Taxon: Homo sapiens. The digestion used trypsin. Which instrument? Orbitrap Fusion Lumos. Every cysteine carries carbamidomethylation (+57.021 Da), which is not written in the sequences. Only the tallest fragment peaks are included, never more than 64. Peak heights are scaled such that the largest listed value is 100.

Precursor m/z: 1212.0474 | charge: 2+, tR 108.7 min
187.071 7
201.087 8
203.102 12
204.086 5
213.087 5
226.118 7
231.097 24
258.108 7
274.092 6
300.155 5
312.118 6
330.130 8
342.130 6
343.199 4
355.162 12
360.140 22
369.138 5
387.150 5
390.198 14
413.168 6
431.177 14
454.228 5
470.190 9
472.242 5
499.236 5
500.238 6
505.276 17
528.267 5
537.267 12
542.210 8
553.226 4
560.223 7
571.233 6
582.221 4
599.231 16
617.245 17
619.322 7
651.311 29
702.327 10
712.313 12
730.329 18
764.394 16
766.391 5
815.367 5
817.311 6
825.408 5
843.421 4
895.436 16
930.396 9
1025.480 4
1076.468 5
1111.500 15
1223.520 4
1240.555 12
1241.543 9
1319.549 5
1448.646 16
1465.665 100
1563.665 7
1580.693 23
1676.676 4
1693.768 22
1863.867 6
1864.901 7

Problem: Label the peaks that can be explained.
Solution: 187.071 -> EG internal, 201.087 -> EA internal, 203.102 -> a2, 213.087 -> b2-H2O, 226.118 -> PQ internal, 231.097 -> b2, 258.108 -> QE internal, 300.155 -> EGI internal, 312.118 -> EEA-H2O internal, 330.130 -> EEA internal, 342.130 -> b3-H2O, 355.162 -> PQE internal, 360.140 -> b3, 387.150 -> EAEG internal, 390.198 -> y3, 413.168 -> b4-H2O, 431.177 -> b4, 454.228 -> LDPQ internal, 470.190 -> DPQE internal, 537.267 -> y4, 542.210 -> b5-H2O, 560.223 -> b5, 571.233 -> PQESE internal, 599.231 -> b6-H2O, 617.245 -> b6, 651.311 -> y5, 702.327 -> a7, 712.313 -> b7-H2O, 730.329 -> b7, 764.394 -> y6, 825.408 -> b8-H2O, 843.421 -> b8, 895.436 -> y7, 1111.500 -> y9, 1223.520 -> y10-NH3, 1240.555 -> y10, 1448.646 -> y12-NH3, 1465.665 -> y12, 1563.665 -> y13-NH3, 1580.693 -> y13, 1693.768 -> y14, 1863.867 -> y16

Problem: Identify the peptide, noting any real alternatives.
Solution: TEEAEGILDPQESEMLNFNEK (confidence 0.99)

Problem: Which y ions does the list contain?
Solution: y3, y4, y5, y6, y7, y9, y10, y12, y13, y14 and y16.

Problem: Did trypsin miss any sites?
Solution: None were missed.

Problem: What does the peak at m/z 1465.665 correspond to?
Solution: At m/z 1465.665 the ion is y12, which denotes the last 12 residues (PQESEMLNFNEK), charge 1+.